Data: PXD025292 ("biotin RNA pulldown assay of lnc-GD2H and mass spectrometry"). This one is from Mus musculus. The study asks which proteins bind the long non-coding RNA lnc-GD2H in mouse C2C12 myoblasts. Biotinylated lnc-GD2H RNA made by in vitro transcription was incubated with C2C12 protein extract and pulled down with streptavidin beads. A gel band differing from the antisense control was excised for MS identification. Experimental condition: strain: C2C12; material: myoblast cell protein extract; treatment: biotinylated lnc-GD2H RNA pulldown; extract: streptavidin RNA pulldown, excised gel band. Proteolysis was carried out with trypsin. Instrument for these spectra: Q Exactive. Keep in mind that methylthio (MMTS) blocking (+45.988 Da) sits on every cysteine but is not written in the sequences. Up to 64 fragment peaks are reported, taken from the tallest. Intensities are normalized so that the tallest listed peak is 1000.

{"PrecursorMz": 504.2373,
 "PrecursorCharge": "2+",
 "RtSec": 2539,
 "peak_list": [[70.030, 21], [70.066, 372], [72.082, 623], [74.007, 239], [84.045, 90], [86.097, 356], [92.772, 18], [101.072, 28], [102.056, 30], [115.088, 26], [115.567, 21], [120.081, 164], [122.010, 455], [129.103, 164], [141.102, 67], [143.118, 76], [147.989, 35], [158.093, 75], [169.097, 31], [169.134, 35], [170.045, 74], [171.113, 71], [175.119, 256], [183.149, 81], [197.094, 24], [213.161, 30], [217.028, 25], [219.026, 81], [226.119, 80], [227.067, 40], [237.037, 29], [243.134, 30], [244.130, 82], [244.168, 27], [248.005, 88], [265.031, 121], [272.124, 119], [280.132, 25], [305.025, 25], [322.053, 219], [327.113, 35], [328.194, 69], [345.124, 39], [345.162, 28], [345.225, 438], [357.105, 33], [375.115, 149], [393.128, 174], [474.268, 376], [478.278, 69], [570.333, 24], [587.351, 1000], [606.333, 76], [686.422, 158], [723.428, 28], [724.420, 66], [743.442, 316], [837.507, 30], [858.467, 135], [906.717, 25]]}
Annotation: 175.119: y1, 345.225: y3, 474.268: y4, 587.351: y5, 686.422: y6, 743.442: y7, 858.467: y8, 265.031: b2, 322.053: b3, 158.093: y1-NH3, 248.005: b2-NH3, 305.025: b3-NH3, 122.010: a1, 237.037: a2, 143.118: int GI-CO, 171.113: int GI, 213.161: int VL, 243.134: int LE, 272.124: int N[Deamidated]GV, 72.082: Imm-V, 84.045: Imm-E-H2O, 86.097: Imm-L/I, 102.056: Imm-E
Best candidate: CN[Deamidated]GVLEGIR
Match confidence: confident
Modifications: deamidation on N2 | Calculated monoisotopic mass: 1006.4576 Da | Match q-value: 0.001